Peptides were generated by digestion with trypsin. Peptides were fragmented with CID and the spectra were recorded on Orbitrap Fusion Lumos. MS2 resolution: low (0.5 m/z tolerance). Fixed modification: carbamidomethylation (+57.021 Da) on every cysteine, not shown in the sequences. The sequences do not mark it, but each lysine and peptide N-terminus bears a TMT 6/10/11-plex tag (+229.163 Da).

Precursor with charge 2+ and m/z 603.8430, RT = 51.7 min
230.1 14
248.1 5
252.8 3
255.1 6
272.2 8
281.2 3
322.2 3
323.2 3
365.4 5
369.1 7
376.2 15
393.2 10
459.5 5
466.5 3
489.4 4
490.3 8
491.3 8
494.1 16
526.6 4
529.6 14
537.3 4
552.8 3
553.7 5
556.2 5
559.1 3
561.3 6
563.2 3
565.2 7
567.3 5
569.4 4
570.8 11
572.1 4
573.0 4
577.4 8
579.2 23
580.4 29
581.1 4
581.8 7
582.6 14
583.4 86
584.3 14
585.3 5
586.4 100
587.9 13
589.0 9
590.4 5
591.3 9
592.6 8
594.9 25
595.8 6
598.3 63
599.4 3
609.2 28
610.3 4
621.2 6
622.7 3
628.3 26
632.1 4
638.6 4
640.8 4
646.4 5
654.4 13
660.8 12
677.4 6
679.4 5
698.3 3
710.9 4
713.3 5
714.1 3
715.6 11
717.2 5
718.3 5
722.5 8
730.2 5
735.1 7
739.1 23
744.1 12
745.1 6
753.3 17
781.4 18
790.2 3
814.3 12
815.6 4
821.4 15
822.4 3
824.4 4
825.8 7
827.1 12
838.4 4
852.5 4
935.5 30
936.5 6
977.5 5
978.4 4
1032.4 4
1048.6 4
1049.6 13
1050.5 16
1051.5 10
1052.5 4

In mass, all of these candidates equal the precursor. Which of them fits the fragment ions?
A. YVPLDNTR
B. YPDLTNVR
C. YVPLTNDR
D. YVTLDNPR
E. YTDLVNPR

Choice E, YTDLVNPR. Count of matched b and y ions: 6 for A, 7 for B, 6 for C, 7 for D and 11 for E.

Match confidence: secure
Fragment ions: 272.2 y(2) | 598.3 y(5) | 713.3 y(6) | 814.3 y(7) | 393.2 b(1) | 494.1 b(2) | 609.2 b(3) | 722.5 b(4) | 821.4 b(5) | 935.5 b(6) | 1032.4 b(7) | 255.1 y(2)-NH3 | 369.1 y(3)-NH3 | 594.9 p-H2O²⁺ | 599.4 y(5) M+1 | 610.3 b(3) M+1 | 714.1 y(6) M+1 | 822.4 b(5) M+1 | 936.5 b(6) M+1